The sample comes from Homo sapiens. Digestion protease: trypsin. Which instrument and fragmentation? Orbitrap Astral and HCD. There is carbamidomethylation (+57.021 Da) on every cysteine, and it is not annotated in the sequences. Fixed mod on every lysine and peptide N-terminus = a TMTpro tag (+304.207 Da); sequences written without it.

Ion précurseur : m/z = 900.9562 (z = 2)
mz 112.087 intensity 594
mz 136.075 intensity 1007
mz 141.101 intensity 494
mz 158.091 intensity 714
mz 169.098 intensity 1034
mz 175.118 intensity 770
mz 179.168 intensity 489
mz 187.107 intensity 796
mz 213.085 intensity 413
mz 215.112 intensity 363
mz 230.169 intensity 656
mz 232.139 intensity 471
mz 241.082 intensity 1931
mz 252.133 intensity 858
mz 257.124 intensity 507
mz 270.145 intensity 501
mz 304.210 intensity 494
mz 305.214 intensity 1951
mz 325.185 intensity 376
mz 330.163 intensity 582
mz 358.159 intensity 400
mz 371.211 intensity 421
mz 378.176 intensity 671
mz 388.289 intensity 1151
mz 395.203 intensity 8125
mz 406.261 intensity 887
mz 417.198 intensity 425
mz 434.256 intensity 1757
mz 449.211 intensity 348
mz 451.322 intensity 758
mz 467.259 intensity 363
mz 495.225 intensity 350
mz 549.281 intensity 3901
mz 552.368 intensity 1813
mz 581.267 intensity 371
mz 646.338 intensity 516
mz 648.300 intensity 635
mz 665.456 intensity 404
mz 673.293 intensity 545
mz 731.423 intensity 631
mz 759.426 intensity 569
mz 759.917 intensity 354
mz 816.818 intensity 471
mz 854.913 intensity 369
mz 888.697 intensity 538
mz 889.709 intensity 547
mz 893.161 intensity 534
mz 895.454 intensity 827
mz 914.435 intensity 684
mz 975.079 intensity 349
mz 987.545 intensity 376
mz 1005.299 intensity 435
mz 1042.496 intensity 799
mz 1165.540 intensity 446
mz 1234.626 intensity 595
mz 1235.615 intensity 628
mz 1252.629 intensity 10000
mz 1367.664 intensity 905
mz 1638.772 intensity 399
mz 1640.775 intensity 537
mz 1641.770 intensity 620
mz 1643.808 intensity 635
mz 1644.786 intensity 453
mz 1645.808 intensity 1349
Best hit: EDPIGAGALYDYGR
Reliability: high, 99%
Bonds covered: 9 of 13
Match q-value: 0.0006
Peaks accounted for:
mz 112.087 intensity 594 annotation immonium R-NH3
mz 136.075 intensity 1007 annotation immonium Y
mz 141.101 intensity 494 annotation ?
mz 158.091 intensity 714 annotation y1-NH3+
mz 169.098 intensity 1034 annotation ?
mz 175.118 intensity 770 annotation y1+
mz 179.168 intensity 489 annotation ?
mz 187.107 intensity 796 annotation ?
mz 213.085 intensity 413 annotation internal-DP
mz 215.112 intensity 363 annotation y2-NH3+
mz 230.169 intensity 656 annotation ?
mz 232.139 intensity 471 annotation y2+
mz 241.082 intensity 1931 annotation ?
mz 252.133 intensity 858 annotation ?
mz 257.124 intensity 507 annotation internal-GAGA
mz 270.145 intensity 501 annotation ?
mz 304.210 intensity 494 annotation ?
mz 305.214 intensity 1951 annotation whole tag
mz 325.185 intensity 376 annotation ?
mz 330.163 intensity 582 annotation ?
mz 358.159 intensity 400 annotation ?
mz 371.211 intensity 421 annotation ?
mz 378.176 intensity 671 annotation y3-NH3+
mz 388.289 intensity 1151 annotation ?
mz 395.203 intensity 8125 annotation y3+
mz 406.261 intensity 887 annotation a1+
mz 417.198 intensity 425 annotation ?
mz 434.256 intensity 1757 annotation b1+
mz 449.211 intensity 348 annotation y8-NH3++
mz 451.322 intensity 758 annotation ?
mz 467.259 intensity 363 annotation internal-PIGAGA
mz 495.225 intensity 350 annotation ?
mz 549.281 intensity 3901 annotation b2+
mz 552.368 intensity 1813 annotation ?
mz 581.267 intensity 371 annotation ?
mz 646.338 intensity 516 annotation b3+
mz 648.300 intensity 635 annotation ?
mz 665.456 intensity 404 annotation ?
mz 673.293 intensity 545 annotation y5+
mz 731.423 intensity 631 annotation a4+
mz 759.426 intensity 569 annotation b4+
mz 759.917 intensity 354 annotation ?
mz 816.818 intensity 471 annotation ?
mz 854.913 intensity 369 annotation ?
mz 888.697 intensity 538 annotation ?
mz 889.709 intensity 547 annotation ?
mz 893.161 intensity 534 annotation ?
mz 895.454 intensity 827 annotation ?
mz 914.435 intensity 684 annotation y8+
mz 975.079 intensity 349 annotation ?
mz 987.545 intensity 376 annotation ?
mz 1005.299 intensity 435 annotation ?
mz 1042.496 intensity 799 annotation y10+
mz 1165.540 intensity 446 annotation ?
mz 1234.626 intensity 595 annotation y12-H2O+
mz 1235.615 intensity 628 annotation y12-NH3+
mz 1252.629 intensity 10000 annotation y12+
mz 1367.664 intensity 905 annotation y13+
mz 1638.772 intensity 399 annotation ?
mz 1640.775 intensity 537 annotation ?
mz 1641.770 intensity 620 annotation ?
mz 1643.808 intensity 635 annotation ?
mz 1644.786 intensity 453 annotation ?
mz 1645.808 intensity 1349 annotation ?